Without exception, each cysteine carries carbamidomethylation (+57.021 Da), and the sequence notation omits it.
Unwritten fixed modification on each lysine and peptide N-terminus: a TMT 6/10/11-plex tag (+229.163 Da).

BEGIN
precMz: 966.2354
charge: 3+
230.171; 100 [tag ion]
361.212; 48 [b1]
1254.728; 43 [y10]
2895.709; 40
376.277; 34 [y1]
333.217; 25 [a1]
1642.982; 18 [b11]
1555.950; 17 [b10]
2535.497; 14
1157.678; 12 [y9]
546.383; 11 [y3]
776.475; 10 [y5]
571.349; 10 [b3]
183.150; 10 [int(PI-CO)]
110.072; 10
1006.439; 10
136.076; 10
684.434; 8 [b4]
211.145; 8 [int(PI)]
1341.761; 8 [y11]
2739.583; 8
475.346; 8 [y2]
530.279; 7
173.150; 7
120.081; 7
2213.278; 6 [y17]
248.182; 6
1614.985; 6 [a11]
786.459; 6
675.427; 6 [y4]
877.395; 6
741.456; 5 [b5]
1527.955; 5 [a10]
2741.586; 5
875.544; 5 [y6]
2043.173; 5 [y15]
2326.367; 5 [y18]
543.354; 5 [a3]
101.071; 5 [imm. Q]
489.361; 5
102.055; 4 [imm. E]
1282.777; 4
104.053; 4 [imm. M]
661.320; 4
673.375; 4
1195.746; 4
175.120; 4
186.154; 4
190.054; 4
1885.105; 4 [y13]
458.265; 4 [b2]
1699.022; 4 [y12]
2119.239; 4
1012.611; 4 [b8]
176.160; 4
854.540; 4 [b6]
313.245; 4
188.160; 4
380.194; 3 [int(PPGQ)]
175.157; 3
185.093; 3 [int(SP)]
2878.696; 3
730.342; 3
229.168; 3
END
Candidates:
1. MPILGLGTWKSPPGQVTEAVK (very strong)
Mods: only the fixed ones | Formula: C125[13C]12H225N28[15N]3O34S | Precursor error: -0.7 ppm | Intensity explained: 70% | Cleavages seen: 17 of 20 | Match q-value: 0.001 | Taxon: Homo sapiens | Observed mass: 2895.684 Da | Order not fixed by the main ion series: G7-T8, P13-Q15

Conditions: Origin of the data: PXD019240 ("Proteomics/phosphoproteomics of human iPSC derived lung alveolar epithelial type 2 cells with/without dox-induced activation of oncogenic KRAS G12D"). Sample: Homo sapiens. Sample details: strain: iPSC line with NKX2-1 GFP and SFTPC tdTomato reporters; material: iPSC-derived alveolar epithelial type 2 cells; genotype: doxycycline-inducible KRAS G12D in AAVS1; extract: whole proteome; tmt mix: doxycycline vs vehicle. Digestion was done with trypsin. Spectra from Q Exactive HF-X. The peak lists were processed by MaxQuant, which moves fragments of known charge to their 1+ m/z.